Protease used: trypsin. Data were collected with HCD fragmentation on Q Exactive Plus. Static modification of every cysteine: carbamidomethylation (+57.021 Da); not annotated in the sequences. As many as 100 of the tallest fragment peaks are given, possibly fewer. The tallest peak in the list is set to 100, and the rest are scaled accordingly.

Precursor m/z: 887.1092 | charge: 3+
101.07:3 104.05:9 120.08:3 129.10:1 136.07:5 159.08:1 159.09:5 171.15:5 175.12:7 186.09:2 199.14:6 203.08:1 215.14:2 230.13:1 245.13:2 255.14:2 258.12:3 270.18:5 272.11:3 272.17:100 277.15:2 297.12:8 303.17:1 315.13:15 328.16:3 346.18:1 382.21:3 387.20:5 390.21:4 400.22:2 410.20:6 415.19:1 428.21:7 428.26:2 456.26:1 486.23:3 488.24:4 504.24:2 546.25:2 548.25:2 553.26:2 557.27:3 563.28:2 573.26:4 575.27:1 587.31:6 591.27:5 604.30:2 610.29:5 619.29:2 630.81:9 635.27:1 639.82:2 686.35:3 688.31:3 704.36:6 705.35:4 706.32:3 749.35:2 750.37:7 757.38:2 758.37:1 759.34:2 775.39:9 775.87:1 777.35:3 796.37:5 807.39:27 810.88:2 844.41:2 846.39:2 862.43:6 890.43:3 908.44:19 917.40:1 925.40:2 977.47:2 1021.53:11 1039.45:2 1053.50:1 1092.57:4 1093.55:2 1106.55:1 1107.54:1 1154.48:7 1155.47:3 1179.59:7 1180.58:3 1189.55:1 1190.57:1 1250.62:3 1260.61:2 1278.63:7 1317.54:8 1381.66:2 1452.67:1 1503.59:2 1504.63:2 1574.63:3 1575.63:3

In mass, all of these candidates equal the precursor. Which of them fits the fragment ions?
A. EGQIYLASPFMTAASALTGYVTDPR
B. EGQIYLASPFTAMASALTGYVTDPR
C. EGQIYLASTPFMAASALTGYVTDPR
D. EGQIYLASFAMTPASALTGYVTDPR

Option B. Matches among the b and y ions: 19 for A, 21 for B, 18 for C and 18 for D.

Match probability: 0.99
Fragment assignments:
* 101.07 = immonium Q
* 104.05 = immonium M
* 120.08 = immonium F
* 136.07 = immonium Y
* 159.08 = a2
* 175.12 = y1
* 186.09 = int. GQ
* 203.08 = int. AM
* 215.14 = int. LT
* 245.13 = int. PF
* 255.14 = y2-NH3
* 272.17 = y2
* 277.15 = int. IY
* 297.12 = b3-H2O
* 315.13 = b3
* 328.16 = int. PFT-H2O
* 346.18 = int. PFT
* 387.20 = y3
* 400.22 = a4
* 410.20 = b4-H2O
* 428.21 = b4
* 488.24 = y4
* 548.25 = int. PFTAM
* 563.28 = a5
* 573.26 = b5-H2O
* 587.31 = y5
* 591.27 = b5
* 619.29 = int. PFTAMA
* 686.35 = b6-H2O
* 704.36 = b6
* 750.37 = y6
* 757.38 = b7-H2O
* 758.37 = b7-NH3
* 775.39 = b7
* 807.39 = y7
* 844.41 = b8-H2O
* 862.43 = b8
* 890.43 = y8-H2O
* 908.44 = y8
* 1021.53 = y9
* 1092.57 = y10
* 1106.55 = b10
* 1107.54 = y21-H2O^2
* 1179.59 = y11
* 1190.57 = b11-NH3
* 1250.62 = y12
* 1260.61 = b12-H2O
* 1278.63 = b12
* 1381.66 = y13
Another precursor seems to contribute: VVAWYDNEWGYSQR/2 at m/z 886.91, with b2 199.14, b3 270.18, y2 303.17, y3 390.21, b4 456.26, y4 553.26, y5 610.29, y6 796.37, y8 1039.45, y9 1154.48, y10 1317.54